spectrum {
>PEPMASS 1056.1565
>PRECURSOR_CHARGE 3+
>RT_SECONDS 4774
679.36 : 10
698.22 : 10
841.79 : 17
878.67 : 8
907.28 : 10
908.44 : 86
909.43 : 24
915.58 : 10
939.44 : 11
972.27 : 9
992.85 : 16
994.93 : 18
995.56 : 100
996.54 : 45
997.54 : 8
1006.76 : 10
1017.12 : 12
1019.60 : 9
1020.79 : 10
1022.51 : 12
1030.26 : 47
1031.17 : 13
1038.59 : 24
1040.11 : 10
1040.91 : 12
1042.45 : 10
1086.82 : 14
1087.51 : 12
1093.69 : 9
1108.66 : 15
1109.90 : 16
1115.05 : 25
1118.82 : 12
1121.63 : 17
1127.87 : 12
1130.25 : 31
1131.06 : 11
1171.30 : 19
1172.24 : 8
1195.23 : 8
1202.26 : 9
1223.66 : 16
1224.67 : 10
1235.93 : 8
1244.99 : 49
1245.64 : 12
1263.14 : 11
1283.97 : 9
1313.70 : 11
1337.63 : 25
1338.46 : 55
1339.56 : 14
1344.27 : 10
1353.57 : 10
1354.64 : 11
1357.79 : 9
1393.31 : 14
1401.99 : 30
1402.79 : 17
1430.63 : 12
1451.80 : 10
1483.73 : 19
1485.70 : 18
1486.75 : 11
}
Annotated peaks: {"679.36": "b5", "698.22": "y6", "908.44": "y8", "909.43": "y8 M+1", "939.44": "b7", "992.85": "y18^2", "995.56": "y9", "996.54": "y9 M+1", "1030.26": "b17^2", "1086.82": "b18^2", "1108.66": "y10", "1130.25": "b19^2", "1171.30": "y21^2", "1223.66": "y11", "1224.67": "y11 M+1", "1244.99": "y22^2", "1337.63": "y23^2", "1353.57": "b11", "1401.99": "y24^2", "1485.70": "y13", "1486.75": "y13 M+1"}
Peptide call: NSYQWFLDEGLKEAFDDISPIEDYSGK 0.99
Molecular formula: C144H204N32O49
Calculated monoisotopic mass: 3165.4455 Da
Neutral mass: 3165.448 Da

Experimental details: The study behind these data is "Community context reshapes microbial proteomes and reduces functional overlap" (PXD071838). Enzyme used for proteolysis: trypsin. Fragmentation was done with CID. MS2 resolution: low (0.5 m/z tolerance).